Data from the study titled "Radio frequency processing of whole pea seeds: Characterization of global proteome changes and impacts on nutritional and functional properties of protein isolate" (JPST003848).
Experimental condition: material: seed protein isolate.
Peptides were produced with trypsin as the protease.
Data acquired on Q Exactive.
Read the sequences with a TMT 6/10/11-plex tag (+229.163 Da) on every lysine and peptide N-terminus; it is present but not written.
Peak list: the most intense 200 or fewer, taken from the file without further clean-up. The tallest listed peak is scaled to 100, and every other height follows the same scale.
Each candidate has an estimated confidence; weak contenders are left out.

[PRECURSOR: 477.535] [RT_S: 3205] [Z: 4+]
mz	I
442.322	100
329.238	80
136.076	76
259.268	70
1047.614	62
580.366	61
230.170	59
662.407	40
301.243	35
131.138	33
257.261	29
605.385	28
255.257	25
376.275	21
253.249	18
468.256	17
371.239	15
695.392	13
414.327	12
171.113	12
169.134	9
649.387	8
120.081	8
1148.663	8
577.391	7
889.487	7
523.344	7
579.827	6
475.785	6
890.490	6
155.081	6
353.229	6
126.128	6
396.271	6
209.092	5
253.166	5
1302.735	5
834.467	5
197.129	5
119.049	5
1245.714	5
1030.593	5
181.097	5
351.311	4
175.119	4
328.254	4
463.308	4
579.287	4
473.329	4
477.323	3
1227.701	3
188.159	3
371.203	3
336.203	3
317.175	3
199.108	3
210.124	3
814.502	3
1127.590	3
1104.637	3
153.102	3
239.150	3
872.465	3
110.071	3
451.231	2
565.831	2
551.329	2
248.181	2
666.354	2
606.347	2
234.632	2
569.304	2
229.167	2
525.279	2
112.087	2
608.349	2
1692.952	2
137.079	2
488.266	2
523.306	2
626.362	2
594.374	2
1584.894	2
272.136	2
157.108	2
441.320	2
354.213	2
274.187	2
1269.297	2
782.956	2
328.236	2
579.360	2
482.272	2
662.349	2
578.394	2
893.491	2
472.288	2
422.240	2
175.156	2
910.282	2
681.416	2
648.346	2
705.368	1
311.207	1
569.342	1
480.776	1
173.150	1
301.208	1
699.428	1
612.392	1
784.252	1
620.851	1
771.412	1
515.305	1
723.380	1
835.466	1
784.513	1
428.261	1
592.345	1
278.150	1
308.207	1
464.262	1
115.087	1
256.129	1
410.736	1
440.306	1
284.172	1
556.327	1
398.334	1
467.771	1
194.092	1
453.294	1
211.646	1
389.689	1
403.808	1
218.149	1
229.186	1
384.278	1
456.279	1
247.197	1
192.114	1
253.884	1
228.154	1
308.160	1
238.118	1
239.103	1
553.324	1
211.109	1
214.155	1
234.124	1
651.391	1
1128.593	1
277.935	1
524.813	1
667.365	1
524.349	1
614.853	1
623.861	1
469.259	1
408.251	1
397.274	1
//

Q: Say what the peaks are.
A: 376.275 [y1 +K], 523.344 [y2 +F], 580.366 [y3 +G], 695.392 [y4 +D], 475.785 [y6++ +VR], 1047.614 [y7 +P], 1148.663 [y8 +T], 1245.714 [y9 +P], 1302.735 [y10 +G], 329.238 [b1 +V], 442.322 [b2 +L], 605.385 [b3 +Y], 662.407 [b4 +G], 834.467 [y5-NH3], 1030.593 [y7-NH3], 515.305 [y7-H2O++], 565.831 [y8-H2O++], 1227.701 [y9-H2O], 614.853 [y9-NH3++], 301.243 [a1], 414.327 [a2], 577.391 [a3], 155.081 [GP internal], 169.134 [PV-CO internal], 171.113 [PT-CO internal], 181.097 [PT-H2O internal], 197.129 [PV internal], 199.108 [PT internal], 238.118 [GPT-H2O internal], 256.129 [GPT internal], 272.136 [RD internal], 353.229 [PVR internal], 371.203 [VRD internal], 468.256 [PVRD internal], 525.279 [PVRDG internal], 551.329 [PTPVR internal], 666.354 [PTPVRD internal], 112.087 [immonium R-NH3], 120.081 [immonium F], 136.076 [immonium Y], 230.170 [tag ion], 126.128 [reporter], 131.138 [reporter], 137.079 [immonium Y 13C], 469.259 [PVRD internal 13C], 524.349 [y2 13C], 578.394 [a3 13C], 835.466 [y5-NH3 13C]

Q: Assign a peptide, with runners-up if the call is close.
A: VLYGPTPVRDGFK
Chance of being right: 99%

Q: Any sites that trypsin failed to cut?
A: 1 missed, following R9.

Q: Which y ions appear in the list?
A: y1, y2, y3, y4, y6, y7, y8, y9 and y10.